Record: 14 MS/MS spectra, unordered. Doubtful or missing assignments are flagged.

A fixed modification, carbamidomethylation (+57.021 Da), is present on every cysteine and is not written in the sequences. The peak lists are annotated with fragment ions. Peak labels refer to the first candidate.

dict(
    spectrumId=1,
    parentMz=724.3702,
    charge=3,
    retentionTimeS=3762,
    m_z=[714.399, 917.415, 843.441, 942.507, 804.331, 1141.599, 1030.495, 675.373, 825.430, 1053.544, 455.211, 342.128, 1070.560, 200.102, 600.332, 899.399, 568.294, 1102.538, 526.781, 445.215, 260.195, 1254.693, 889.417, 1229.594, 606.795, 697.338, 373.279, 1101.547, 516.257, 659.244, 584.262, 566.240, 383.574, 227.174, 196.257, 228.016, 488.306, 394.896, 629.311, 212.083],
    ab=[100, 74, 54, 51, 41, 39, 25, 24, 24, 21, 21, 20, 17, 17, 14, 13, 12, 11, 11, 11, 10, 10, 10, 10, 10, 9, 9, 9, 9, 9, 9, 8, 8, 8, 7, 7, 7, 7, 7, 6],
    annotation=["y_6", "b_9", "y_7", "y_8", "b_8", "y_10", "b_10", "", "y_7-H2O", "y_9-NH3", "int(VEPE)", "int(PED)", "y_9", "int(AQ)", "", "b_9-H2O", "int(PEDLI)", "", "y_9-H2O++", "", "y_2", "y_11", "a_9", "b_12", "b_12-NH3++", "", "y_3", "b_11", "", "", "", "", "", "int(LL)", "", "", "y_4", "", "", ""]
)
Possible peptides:
#1 SDKASEGELLAQVEPEDLIK (99%)
Chemical formula: C93H155N23O36 | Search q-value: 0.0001 | Measured neutral mass: 2170.089 Da | Stretches of unproven order: S1-E8, P15-E16, I19-K20

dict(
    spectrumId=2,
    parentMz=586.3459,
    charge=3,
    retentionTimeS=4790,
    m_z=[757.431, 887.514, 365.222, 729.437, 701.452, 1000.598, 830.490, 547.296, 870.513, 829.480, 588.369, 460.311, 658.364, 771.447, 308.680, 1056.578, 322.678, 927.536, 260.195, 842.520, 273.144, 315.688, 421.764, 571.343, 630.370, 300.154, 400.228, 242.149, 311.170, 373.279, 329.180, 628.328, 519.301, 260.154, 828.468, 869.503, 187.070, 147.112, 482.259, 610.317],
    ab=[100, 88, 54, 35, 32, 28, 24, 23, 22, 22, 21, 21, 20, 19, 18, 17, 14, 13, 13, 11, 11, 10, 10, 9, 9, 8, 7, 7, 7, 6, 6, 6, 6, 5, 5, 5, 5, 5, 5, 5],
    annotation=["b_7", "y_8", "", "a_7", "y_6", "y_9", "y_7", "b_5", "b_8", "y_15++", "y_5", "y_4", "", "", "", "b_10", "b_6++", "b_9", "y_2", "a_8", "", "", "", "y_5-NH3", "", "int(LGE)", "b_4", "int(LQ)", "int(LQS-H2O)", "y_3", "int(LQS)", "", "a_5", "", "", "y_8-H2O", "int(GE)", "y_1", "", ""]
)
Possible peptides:
#1 VGSRFPLLGELQSILK (99%)
Chemical formula: C81H137N21O22 | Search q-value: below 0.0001 | Measured neutral mass: 1756.016 Da | Stretches of unproven order: G2-R4

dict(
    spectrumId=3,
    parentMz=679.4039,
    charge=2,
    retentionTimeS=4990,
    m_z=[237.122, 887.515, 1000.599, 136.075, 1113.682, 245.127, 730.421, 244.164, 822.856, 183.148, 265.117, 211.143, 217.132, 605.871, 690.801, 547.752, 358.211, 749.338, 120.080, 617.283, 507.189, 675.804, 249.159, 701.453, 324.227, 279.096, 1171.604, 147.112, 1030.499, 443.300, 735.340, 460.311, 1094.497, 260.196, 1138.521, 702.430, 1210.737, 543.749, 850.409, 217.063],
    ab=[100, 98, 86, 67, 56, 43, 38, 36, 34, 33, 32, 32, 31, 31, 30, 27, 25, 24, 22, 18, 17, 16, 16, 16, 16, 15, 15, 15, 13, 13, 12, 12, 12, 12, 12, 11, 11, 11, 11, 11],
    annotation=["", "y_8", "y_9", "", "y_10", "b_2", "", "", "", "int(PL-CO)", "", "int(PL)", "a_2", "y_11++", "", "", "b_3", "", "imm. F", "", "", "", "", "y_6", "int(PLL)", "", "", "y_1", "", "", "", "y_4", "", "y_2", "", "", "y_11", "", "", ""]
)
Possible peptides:
#1 FPLLGELQSILK (99%)
Chemical formula: C65H108N14O17 | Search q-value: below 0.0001 | Measured neutral mass: 1356.793 Da | Stretches of unproven order: G5-E6, L7-Q8, S9-I10

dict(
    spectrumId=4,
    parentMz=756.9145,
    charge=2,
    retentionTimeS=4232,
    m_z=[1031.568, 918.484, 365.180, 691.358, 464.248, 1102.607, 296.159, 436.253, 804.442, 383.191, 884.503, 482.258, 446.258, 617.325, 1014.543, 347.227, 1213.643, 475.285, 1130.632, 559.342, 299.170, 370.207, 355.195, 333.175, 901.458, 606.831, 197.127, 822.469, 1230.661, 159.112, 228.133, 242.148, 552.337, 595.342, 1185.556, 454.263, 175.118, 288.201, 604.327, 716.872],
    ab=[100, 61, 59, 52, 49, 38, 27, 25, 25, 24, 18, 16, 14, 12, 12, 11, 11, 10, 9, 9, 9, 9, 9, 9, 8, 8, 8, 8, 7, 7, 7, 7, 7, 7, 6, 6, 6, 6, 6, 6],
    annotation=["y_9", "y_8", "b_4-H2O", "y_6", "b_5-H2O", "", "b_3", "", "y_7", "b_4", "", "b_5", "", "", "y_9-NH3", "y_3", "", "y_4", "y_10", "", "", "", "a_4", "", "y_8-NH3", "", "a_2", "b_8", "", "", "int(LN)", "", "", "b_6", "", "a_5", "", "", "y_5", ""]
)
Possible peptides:
#1 [Gln->pyro-Glu]-QIASVLNISEQTVK (99%)
Chemical formula: C66H113N17O23 | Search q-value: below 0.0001 | Measured neutral mass: 1511.814 Da | Stretches of unproven order: Q1-A3, T12-K14

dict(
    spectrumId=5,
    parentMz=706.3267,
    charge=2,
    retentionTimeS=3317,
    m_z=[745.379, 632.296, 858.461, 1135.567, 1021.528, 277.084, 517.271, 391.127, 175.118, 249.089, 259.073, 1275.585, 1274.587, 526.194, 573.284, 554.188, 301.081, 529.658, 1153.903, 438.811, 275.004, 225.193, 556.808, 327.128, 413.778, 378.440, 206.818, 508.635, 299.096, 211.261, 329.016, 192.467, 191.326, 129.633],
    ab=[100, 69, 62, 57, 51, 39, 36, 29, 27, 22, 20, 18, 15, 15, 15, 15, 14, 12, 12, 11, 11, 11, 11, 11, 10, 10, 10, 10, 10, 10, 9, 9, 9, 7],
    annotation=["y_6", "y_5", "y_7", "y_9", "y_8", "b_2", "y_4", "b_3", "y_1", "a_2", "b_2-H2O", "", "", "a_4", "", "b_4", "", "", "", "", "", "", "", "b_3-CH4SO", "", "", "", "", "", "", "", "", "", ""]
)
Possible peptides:
#1 M[Oxidation]ENYLIDNLDR (99%)
Chemical formula: C59H94N16O22S | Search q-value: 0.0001 | Measured neutral mass: 1410.639 Da | Stretches of unproven order: M1-E2, N8-D10

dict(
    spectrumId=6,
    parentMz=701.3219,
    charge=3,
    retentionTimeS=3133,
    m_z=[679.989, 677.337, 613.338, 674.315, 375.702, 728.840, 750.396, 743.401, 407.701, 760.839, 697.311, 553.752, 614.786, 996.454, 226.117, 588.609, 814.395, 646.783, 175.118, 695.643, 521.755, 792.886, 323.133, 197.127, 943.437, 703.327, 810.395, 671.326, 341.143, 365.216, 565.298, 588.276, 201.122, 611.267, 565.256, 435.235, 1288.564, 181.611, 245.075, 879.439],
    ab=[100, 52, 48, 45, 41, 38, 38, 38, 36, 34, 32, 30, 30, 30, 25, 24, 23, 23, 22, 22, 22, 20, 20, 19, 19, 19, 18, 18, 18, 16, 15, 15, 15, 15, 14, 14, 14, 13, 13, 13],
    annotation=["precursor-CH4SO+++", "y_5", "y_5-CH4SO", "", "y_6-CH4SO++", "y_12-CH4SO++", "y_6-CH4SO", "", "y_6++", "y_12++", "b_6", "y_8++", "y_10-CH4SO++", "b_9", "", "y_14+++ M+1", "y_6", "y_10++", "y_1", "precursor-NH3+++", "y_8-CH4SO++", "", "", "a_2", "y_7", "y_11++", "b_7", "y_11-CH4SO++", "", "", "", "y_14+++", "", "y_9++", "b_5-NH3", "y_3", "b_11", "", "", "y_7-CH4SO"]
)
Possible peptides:
#1 [Gln->pyro-Glu]-QLDNKDIADYEHNQLM[Oxidation]R (99%)
Chemical formula: C88H136N26O32S | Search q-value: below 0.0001 | Measured neutral mass: 2100.944 Da | Stretches of unproven order: Q1-D3, N4-K5, N13-Q14, L15-M16

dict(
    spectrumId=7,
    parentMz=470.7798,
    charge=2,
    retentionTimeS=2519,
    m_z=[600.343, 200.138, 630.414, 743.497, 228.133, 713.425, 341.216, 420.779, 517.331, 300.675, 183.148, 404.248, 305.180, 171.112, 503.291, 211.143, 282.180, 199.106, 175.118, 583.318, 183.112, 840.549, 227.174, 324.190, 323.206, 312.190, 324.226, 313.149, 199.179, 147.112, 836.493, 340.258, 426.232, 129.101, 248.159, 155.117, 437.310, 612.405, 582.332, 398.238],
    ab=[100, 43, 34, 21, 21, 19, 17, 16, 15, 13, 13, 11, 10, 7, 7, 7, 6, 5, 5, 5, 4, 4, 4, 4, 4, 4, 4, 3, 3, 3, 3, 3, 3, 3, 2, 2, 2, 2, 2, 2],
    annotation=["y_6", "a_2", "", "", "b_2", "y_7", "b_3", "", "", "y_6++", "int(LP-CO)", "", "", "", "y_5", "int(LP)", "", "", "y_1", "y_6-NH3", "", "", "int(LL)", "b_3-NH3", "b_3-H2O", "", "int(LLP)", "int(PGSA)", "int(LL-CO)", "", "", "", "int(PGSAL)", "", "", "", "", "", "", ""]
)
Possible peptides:
#1 NLLPGSALR (99%)
Chemical formula: C41H73N13O12 | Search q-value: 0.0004 | Measured neutral mass: 939.545 Da | Stretches of unproven order: N1-L2, G5-L8

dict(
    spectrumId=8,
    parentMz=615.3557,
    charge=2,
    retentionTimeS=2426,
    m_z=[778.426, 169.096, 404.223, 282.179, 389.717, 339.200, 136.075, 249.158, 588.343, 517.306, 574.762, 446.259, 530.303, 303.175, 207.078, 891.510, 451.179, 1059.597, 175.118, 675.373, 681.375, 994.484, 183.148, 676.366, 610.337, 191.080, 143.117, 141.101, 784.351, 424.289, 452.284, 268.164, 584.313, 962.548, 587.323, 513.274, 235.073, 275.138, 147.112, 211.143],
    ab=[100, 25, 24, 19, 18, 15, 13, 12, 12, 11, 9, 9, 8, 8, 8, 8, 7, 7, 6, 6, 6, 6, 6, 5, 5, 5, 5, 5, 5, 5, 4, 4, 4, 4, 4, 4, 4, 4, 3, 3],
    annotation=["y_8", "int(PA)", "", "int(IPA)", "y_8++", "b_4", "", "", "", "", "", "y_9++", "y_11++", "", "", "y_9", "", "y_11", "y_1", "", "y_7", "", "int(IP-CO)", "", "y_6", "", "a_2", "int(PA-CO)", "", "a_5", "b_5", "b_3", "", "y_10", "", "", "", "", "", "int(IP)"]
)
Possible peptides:
#1 GIPALPAGGAHIR (99%)
Chemical formula: C55H92N18O14 | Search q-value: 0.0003 | Measured neutral mass: 1228.697 Da | Stretches of unproven order: G1-I2, G8-I12

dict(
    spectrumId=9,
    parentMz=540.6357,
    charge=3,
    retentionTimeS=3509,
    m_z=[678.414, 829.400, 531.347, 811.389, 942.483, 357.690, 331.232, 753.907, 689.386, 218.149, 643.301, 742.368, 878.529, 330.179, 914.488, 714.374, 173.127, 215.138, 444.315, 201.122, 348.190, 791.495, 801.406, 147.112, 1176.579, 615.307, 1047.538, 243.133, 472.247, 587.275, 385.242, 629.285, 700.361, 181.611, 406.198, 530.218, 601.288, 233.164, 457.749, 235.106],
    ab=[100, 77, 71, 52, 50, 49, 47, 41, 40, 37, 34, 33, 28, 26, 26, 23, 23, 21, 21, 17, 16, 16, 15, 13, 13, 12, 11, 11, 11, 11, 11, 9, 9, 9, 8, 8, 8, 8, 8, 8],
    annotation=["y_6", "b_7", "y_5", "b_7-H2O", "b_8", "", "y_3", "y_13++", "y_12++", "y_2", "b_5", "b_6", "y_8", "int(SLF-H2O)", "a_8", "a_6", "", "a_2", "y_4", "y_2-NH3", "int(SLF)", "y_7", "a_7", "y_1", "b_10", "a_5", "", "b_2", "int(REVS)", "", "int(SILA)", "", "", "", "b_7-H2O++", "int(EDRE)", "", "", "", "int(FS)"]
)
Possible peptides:
#1 LEDREVSLFSILAK (99%)
Chemical formula: C73H122N18O23 | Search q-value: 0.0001 | Measured neutral mass: 1618.885 Da | Stretches of unproven order: D3-E5

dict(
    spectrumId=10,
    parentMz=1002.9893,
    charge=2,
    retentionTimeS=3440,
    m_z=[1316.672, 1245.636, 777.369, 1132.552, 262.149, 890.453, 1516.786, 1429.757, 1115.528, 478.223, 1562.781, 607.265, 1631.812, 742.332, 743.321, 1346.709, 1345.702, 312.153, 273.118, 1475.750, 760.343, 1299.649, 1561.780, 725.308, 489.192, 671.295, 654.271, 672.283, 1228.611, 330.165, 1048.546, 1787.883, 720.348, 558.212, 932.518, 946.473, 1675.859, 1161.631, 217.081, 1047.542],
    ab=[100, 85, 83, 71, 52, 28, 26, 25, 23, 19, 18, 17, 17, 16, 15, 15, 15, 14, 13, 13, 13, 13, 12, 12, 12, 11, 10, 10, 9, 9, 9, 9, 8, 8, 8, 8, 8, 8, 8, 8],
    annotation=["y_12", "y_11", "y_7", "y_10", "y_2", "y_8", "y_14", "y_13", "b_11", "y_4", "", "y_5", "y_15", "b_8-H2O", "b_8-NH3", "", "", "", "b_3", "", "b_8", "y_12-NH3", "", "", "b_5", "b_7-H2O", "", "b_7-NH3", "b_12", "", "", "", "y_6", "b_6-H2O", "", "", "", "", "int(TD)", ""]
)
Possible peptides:
#1 TGNTDSLALQNIGLETDSR (99%)
Chemical formula: C81H137N25O34 | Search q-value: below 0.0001 | Measured neutral mass: 2003.964 Da | Stretches of unproven order: T1-N3, Q10-N11, T16-D17, S18-R19

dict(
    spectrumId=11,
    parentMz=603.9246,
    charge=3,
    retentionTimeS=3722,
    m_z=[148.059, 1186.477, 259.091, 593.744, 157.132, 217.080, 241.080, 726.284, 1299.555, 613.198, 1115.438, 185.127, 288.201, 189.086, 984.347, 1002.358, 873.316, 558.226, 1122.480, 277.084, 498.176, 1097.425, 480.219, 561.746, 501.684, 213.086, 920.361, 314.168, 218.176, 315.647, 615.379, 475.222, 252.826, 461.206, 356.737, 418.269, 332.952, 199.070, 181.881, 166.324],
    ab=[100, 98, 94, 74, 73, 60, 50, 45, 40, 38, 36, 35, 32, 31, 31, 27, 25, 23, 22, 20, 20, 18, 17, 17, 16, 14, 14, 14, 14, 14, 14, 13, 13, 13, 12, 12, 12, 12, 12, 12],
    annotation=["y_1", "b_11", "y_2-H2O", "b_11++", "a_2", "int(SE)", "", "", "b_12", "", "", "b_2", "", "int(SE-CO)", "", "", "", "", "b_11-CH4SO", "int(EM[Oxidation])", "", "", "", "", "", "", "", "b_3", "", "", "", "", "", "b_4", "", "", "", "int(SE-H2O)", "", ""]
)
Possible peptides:
#1 ALEM[Oxidation]IDMHGGDLFSEE (80%)
#2 ALEMIDM[Oxidation]HGGDLFSEE (10%)
Positional isomers that this scan does not fully resolve.
Measured neutral mass: 1808.752 Da

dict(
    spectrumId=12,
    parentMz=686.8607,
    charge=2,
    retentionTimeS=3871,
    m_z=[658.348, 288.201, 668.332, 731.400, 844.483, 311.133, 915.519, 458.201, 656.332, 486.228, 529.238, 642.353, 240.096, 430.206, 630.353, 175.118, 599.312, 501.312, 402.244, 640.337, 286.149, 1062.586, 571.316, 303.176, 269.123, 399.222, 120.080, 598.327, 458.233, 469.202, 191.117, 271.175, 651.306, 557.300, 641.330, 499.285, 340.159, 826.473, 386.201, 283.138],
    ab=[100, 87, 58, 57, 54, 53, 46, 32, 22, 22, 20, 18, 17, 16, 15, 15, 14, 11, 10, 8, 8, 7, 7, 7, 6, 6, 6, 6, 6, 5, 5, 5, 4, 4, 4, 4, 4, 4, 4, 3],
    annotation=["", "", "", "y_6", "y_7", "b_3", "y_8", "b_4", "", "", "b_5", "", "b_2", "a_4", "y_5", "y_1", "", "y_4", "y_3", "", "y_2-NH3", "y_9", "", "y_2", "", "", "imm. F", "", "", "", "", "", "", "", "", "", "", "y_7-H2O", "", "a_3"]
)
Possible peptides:
#1 [Gln->pyro-Glu]-QQAFALTEVVQR (99%)
Chemical formula: C61H97N17O19 | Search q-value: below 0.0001 | Measured neutral mass: 1371.707 Da | Stretches of unproven order: Q1-Q2

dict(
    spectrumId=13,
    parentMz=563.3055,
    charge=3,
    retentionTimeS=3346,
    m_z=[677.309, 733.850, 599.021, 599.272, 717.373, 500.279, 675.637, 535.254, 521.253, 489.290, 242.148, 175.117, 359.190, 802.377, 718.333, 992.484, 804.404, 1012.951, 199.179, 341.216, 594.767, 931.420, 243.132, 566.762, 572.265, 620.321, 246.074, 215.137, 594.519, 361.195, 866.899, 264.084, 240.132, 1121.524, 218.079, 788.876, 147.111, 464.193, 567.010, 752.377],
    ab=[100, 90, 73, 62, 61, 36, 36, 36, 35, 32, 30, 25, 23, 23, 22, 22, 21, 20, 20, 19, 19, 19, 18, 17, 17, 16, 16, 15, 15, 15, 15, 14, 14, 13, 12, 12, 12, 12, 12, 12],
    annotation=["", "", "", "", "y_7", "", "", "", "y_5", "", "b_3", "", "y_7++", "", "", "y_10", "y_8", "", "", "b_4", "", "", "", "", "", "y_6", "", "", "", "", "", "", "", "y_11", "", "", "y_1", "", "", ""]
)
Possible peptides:
#1 GALVILESTSPVGSTEK (99%)
Chemical formula: C73H126N18O27 | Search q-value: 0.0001 | Measured neutral mass: 1686.895 Da | Stretches of unproven order: G1-L3, S8-T9, G13-E16

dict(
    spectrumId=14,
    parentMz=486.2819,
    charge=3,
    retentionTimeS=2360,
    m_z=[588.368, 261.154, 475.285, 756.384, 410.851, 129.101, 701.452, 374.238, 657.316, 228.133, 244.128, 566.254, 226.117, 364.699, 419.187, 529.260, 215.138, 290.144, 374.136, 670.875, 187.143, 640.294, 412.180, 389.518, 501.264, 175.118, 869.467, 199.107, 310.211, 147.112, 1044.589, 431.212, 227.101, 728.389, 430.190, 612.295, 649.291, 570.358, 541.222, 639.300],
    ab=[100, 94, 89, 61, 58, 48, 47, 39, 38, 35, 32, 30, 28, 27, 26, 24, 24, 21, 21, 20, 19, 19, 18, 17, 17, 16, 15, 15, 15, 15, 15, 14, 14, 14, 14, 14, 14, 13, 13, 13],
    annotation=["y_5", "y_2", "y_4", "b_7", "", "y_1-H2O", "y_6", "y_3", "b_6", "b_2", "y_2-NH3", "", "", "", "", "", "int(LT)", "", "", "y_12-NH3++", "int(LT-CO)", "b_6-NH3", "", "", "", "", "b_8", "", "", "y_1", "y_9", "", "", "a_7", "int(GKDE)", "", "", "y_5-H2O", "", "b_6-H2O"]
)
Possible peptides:
#1 VQGKDEVILTLNK (99%)
Chemical formula: C64H113N17O21 | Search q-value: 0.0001 | Measured neutral mass: 1455.824 Da | Stretches of unproven order: V1-Q2, G3-K4, D5-E6

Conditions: Proteins were proteolysed with trypsin. The instrument in this experiment was Orbitrap Fusion Lumos; ions were fragmented by HCD.